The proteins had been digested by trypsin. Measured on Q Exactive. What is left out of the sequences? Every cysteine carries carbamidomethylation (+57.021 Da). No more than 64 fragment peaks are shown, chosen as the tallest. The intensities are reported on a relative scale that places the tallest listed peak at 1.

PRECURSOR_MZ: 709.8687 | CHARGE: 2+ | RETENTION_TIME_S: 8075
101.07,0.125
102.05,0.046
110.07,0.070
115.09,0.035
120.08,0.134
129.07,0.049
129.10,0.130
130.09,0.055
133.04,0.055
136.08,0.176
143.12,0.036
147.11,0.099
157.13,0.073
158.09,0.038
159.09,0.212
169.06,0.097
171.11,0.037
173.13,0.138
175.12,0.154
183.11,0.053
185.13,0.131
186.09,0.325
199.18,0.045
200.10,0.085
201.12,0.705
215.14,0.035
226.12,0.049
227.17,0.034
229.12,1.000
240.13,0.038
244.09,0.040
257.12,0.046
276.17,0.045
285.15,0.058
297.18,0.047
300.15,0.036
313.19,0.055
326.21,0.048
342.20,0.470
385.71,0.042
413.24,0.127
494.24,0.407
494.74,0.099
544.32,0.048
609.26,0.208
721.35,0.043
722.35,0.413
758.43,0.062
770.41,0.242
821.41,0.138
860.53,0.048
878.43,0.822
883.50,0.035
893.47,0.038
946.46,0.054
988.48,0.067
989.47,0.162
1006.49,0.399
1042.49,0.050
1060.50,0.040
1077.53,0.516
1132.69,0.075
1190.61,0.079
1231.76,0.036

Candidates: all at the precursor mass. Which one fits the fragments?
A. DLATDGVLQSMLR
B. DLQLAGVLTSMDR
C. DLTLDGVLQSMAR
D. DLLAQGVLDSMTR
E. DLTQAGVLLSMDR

Select D (DLLAQGVLDSMTR). Matched b and y ions: 4 for A, 7 for B, 3 for C, 13 for D and 3 for E.

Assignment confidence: 0.99
Peak identities: 101.07: Q immonium; 157.13: LA-CO internal; 158.09: y(1)-NH3; 175.12: y(1); 185.13: LA internal; 186.09: QG internal; 199.18: LL-CO internal; 200.10: AQ internal; 201.12: a(2); 227.17: LL internal; 229.12: b(2); 257.12: AQG internal; 276.17: y(2); 285.15: QGV internal; 313.19: LAQ internal; 342.20: b(3); 413.24: b(4); 494.24: y(4); 494.74: y(9)-H2O(2+); 609.26: y(5); 722.35: y(6); 821.41: y(7); 878.43: y(8); 988.48: y(9)-H2O; 989.47: y(9)-NH3; 1006.49: y(9); 1060.50: y(10)-NH3; 1077.53: y(10); 1190.61: y(11)